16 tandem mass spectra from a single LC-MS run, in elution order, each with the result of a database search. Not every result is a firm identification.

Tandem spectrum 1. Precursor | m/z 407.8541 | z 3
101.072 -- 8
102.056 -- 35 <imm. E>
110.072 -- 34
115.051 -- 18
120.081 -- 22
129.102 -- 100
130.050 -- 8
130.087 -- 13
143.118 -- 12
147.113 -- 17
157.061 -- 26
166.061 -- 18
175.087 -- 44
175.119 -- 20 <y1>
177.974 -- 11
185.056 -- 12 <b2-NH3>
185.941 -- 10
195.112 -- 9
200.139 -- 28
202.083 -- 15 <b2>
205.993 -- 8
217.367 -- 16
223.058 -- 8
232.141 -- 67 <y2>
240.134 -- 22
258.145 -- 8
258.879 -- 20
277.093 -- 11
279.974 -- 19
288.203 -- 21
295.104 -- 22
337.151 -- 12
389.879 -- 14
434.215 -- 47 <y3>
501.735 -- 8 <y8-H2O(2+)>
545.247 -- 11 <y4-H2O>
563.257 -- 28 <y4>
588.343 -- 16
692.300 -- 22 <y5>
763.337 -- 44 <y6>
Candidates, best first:
* SNEKAEEW(+15.99)GR - good, 90%
Precursor mass error: -1.4 ppm
Bond coverage: 7 of 9
Source protein: Serum amyloid A-4 protein (SAA4, P35542)
Organism: Homo sapiens

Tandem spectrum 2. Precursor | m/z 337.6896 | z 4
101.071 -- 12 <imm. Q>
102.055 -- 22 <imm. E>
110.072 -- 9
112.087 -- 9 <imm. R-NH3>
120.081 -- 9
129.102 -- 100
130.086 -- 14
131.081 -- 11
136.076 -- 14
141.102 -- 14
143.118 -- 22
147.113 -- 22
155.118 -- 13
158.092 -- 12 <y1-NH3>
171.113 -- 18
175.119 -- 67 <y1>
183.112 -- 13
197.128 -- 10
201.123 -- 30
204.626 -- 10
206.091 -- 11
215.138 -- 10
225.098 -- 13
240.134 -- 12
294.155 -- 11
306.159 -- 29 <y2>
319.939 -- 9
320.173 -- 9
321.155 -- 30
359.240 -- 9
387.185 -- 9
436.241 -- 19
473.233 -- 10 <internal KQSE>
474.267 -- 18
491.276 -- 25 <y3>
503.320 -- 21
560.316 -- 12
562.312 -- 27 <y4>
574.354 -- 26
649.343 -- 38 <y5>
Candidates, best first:
* IKQSELSAK(+57.02)MR - fair, 75%

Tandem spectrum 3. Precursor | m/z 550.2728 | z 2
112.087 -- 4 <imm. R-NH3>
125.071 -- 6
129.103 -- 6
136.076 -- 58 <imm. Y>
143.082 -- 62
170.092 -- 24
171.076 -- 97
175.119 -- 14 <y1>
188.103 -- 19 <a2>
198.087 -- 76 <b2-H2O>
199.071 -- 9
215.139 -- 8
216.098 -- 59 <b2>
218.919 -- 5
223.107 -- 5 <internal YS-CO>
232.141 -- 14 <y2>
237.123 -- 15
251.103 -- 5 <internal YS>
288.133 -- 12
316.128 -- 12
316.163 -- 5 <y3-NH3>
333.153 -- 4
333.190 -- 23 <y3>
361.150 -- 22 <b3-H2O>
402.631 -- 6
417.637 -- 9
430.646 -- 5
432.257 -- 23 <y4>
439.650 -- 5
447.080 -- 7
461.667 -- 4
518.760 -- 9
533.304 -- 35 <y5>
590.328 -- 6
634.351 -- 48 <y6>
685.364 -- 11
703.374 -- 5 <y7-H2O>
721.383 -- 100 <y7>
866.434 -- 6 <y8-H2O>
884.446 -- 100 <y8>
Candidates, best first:
* (+57.02)-GTYSTTVTGR - fair, 70%

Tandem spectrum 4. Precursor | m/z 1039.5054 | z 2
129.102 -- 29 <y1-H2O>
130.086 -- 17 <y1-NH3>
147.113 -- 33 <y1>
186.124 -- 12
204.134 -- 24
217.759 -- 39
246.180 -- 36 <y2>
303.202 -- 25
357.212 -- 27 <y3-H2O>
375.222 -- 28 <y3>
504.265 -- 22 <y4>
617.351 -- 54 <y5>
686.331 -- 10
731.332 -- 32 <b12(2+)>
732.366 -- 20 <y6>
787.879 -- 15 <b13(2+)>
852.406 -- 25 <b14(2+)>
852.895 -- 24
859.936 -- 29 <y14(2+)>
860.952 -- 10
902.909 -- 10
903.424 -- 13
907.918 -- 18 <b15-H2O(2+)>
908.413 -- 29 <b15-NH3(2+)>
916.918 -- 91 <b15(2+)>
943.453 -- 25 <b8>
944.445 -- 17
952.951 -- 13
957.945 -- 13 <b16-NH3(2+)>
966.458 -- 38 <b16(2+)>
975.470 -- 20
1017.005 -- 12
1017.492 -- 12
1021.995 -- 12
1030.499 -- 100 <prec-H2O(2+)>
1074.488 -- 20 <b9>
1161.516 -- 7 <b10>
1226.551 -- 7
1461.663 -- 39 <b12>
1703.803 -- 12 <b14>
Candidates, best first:
* ETEGLRQEMSK(+57.02)DLEEVK - fair, 80%
* ETEGLRQEMSKD(+57.02)LEEVK - speculative, 10%
Source protein: Apolipoprotein A-I (APOA1, P02647)
Organism: Homo sapiens

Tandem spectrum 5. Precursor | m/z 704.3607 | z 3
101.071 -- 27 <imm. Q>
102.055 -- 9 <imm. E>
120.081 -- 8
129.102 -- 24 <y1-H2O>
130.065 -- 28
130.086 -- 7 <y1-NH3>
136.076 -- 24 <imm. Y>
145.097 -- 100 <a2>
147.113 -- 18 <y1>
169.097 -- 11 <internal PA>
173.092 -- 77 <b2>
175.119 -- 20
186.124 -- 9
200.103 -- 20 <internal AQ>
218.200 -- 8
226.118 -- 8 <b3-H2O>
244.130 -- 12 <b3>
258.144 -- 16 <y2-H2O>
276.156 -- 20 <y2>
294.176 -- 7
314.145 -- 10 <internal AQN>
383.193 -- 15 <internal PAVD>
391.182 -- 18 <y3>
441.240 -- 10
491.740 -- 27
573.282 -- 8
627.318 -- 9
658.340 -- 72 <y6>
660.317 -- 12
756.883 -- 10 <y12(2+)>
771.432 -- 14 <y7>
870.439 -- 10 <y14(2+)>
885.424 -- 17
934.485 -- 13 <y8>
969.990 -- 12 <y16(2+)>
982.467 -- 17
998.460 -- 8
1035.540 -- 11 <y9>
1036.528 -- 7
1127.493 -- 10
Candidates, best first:
* TAAQNLYEK(+57.02)TYLPAVDEK - tentative, 45%
* TAAQNLYE(+57.02)KTYLPAVDEK - speculative, 30%

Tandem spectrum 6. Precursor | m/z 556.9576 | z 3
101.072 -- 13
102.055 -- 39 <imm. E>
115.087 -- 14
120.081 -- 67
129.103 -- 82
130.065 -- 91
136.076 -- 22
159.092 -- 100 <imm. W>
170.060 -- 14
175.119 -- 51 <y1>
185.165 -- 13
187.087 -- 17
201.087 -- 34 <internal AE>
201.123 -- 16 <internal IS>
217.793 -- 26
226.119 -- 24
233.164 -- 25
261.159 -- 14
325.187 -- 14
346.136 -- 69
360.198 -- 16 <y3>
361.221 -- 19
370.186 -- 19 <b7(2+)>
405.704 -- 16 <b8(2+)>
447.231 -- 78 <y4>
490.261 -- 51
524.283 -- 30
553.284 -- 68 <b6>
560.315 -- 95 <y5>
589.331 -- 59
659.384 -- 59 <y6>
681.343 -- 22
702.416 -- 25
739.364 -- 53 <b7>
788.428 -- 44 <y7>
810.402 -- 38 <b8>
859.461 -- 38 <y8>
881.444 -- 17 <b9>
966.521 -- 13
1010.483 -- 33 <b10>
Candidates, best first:
* (+57.02)-RGPGGAWAAEVISNAR - tentative, 60%

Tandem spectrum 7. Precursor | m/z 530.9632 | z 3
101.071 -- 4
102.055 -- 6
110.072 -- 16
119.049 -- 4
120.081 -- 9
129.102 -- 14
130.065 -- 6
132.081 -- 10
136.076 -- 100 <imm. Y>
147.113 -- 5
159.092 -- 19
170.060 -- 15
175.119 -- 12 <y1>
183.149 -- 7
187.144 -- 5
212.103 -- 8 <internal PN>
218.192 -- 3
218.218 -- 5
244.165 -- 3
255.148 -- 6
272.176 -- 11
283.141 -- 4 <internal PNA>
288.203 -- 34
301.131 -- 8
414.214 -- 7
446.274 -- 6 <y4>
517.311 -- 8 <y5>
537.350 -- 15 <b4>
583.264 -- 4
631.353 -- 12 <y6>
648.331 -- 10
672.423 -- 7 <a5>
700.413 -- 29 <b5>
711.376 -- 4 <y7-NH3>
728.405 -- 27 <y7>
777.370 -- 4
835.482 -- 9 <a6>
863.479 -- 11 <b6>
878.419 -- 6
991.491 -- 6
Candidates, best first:
* (+57.02)-RIPLYYPNAGLTR - fair, 65%

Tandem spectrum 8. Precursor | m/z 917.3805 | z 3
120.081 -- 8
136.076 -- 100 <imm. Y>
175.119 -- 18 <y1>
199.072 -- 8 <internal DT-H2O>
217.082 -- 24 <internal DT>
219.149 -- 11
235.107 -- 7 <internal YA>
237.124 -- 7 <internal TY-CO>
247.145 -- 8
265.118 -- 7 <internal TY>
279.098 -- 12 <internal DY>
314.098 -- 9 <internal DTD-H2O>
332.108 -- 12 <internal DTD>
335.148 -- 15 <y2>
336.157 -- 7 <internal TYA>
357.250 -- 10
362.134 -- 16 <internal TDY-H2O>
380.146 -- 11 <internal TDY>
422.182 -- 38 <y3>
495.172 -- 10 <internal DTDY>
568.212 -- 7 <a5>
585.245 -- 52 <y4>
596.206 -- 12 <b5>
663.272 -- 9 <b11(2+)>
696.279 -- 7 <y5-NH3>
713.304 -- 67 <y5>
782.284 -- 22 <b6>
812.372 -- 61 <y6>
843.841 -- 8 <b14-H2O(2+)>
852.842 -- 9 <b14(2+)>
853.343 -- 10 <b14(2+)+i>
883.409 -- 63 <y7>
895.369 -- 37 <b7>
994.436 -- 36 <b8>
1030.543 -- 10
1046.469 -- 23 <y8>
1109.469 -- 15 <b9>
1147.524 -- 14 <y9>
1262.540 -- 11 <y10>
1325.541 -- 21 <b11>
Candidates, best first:
* GNDDH(+57.02)WIVDTDYDTYAVQYSC(+57.02)R - speculative, 20%
* (+57.02)-GNDDHWIVDTDYDTYAVQYSC(+57.02)R - speculative, 5%
* GND(+57.02)DHWIVDTDYDTYAVQYSC(+57.02)R - speculative, 5%
* GNDD(+57.02)HWIVDTDYDTYAVQYSC(+57.02)R - speculative, 5%

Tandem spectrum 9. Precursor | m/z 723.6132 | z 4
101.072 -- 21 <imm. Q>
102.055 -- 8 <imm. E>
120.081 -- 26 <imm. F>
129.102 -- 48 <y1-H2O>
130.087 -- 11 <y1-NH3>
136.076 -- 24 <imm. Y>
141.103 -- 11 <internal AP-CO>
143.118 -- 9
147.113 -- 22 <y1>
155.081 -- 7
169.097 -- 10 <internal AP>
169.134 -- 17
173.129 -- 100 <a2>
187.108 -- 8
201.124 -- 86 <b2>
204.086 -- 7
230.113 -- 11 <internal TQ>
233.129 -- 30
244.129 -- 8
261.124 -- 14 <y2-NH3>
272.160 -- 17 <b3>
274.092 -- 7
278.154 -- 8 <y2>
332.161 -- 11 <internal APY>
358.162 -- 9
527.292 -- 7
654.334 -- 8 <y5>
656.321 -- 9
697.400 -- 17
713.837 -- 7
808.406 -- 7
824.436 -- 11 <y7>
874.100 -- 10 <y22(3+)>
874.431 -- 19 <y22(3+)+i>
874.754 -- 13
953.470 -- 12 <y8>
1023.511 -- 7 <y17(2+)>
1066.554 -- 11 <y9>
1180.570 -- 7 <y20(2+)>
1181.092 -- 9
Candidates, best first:
* SLAPYAQDTQEKLN(+0.98)HQLEGLTFQMK - tentative, 55%
* SLAPYAQDTQEKLNHQ(+0.98)LEGLTFQMK - speculative, 15%
* SLAPYAQDTQ(+0.98)EKLNHQLEGLTFQMK - speculative, 10%
* SLAPYAQ(+0.98)DTQEKLNHQLEGLTFQMK - speculative, 5%
Source protein: Apolipoprotein A-IV (APOA4, P06727)
Organism: Homo sapiens

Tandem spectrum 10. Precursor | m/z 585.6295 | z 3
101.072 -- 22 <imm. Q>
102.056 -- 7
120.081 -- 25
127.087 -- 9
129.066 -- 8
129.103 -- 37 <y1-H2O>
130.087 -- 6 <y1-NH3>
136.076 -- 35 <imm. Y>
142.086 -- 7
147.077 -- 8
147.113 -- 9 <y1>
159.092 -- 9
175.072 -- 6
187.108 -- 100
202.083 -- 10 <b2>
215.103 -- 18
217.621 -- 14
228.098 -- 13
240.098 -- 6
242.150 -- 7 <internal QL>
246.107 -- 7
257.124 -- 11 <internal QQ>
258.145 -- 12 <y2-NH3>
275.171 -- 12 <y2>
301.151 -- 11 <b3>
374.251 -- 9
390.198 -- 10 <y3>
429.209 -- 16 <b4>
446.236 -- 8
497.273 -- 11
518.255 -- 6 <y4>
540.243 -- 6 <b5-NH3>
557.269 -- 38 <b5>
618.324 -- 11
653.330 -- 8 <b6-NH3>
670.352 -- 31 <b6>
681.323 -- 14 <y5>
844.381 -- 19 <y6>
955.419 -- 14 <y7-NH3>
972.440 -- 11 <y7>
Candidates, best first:
* (+57.02)-SGVQQLIQYYQDQK - fair, 75%

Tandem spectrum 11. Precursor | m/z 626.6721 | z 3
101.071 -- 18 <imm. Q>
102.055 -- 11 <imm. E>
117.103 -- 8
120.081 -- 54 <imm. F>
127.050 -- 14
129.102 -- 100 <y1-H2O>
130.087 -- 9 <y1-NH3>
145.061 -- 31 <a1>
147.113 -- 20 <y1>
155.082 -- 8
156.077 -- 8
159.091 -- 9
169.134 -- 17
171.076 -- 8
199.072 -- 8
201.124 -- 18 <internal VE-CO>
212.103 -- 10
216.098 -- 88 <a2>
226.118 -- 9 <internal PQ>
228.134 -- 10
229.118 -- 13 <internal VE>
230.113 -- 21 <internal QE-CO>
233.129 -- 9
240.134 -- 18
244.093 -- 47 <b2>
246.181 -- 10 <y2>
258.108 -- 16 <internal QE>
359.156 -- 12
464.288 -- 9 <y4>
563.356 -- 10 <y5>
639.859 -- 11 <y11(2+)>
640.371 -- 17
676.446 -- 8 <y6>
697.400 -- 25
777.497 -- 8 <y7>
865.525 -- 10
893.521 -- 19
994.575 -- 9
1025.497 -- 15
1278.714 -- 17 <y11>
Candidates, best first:
* (+57.02)-DAVEKPQEFTIVAFVK - fair, 70%
* D(+57.02)AVEKPQEFTIVAFVK - speculative, 5%

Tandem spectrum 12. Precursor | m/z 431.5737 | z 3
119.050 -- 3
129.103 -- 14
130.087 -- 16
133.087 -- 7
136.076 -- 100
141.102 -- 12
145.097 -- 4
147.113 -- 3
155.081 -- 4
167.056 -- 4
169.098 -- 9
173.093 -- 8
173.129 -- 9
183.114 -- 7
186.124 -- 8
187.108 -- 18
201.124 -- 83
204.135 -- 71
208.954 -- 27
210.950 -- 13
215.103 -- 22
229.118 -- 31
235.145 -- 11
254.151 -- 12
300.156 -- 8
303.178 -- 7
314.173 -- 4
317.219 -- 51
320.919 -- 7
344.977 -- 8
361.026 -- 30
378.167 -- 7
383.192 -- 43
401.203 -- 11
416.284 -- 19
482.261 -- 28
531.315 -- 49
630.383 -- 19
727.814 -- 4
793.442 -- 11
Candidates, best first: unassigned

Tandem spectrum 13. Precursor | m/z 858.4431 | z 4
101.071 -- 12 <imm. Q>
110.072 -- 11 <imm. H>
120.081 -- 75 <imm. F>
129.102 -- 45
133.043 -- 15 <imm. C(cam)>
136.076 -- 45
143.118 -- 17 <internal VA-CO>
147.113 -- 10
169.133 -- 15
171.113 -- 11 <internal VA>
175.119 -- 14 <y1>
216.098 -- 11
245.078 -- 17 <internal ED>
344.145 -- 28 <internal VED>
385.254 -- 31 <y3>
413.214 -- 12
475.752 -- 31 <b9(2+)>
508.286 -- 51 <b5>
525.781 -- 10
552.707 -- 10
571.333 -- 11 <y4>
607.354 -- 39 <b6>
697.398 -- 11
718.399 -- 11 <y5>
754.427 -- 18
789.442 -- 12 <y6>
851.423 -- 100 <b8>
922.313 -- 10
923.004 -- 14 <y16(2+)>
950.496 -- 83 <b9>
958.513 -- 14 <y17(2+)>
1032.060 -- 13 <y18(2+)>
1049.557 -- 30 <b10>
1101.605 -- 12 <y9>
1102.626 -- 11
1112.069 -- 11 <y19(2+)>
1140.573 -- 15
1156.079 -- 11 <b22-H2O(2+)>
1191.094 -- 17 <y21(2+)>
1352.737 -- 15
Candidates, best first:
* HGTLVVEDVVASC(+57.02)FAAVADHHLAQLAFWPLR selected as M+1 - firm, 99%
Bond coverage: 15 of 30
Source protein: Indian hedgehog protein (IHH, Q14623)
Organism: Homo sapiens

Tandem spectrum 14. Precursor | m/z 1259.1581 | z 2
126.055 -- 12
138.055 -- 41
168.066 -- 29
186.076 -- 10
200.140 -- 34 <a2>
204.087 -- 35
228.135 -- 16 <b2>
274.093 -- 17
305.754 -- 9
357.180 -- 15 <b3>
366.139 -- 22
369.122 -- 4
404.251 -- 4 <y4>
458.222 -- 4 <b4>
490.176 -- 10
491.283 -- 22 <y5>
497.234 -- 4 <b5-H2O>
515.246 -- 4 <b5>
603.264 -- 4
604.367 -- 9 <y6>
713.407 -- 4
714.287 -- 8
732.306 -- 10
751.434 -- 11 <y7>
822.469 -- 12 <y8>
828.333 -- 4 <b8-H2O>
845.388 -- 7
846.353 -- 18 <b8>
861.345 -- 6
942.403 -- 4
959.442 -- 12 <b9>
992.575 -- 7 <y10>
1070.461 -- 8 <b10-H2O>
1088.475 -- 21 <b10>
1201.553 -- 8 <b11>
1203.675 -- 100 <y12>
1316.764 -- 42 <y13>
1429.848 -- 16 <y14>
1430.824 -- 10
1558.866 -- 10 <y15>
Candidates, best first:
* (+57.02)-GIETGSEDLEILPNGLAFISSGLK - fair, 70%

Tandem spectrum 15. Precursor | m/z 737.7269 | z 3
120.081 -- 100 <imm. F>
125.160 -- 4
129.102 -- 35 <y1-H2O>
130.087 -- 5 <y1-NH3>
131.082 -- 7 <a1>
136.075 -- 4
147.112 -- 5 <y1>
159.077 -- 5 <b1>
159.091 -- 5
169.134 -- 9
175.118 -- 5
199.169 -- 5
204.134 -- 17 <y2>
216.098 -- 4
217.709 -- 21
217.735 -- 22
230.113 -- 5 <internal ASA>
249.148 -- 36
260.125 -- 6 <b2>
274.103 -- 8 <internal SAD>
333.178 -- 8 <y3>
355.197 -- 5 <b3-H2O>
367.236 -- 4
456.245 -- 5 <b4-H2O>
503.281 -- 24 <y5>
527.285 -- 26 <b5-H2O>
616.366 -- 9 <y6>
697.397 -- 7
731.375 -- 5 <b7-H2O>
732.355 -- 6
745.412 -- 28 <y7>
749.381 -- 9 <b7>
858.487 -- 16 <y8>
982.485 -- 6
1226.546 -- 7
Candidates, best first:
* (+57.02)-TTLTAFGFASADLIEIGLEGK - good, 85%
Precursor mass error: +5.3 ppm
Bond coverage: 10 of 20
Source protein: Apolipoprotein B-100 (APOB, P04114)
Organism: Homo sapiens

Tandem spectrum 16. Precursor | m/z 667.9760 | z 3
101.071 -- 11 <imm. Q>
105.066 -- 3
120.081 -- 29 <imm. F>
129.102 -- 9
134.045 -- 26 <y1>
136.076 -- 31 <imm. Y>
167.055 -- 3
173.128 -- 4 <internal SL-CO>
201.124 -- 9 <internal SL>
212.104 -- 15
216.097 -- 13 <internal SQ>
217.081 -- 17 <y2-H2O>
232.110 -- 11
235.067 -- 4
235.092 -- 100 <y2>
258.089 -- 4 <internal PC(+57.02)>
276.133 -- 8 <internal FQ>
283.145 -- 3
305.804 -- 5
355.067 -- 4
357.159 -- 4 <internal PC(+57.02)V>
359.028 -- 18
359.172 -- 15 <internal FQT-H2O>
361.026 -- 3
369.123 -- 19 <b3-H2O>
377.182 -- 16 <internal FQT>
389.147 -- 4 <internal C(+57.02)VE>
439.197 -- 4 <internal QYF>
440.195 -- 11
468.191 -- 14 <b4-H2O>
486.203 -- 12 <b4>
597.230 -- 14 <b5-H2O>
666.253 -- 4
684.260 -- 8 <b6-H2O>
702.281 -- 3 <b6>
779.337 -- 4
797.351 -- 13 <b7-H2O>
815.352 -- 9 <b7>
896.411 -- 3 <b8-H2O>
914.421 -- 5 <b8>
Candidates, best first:
* EPC(+57.02)VESLVSQYFQTVTD - good, 90%
Precursor mass error: +1.2 ppm
Bond coverage: 6 of 16
Source protein: Apolipoprotein A-II (APOA2, P02652)
Organism: Homo sapiens

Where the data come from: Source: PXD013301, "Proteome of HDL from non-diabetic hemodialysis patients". Species: Homo sapiens. The study characterises the protein composition of HDL particles isolated from plasma of non-diabetic hemodialysis patients and compares it with HDL from healthy potential kidney donors. Label-free quantification identifies HDL proteins that are more or less abundant in hemodialysis patients. Sample conditions: material: HDL from plasma; clinical group: hemodialysis, non-diabetic. Cleavage enzyme: trypsin. MS/MS acquired on Q Exactive.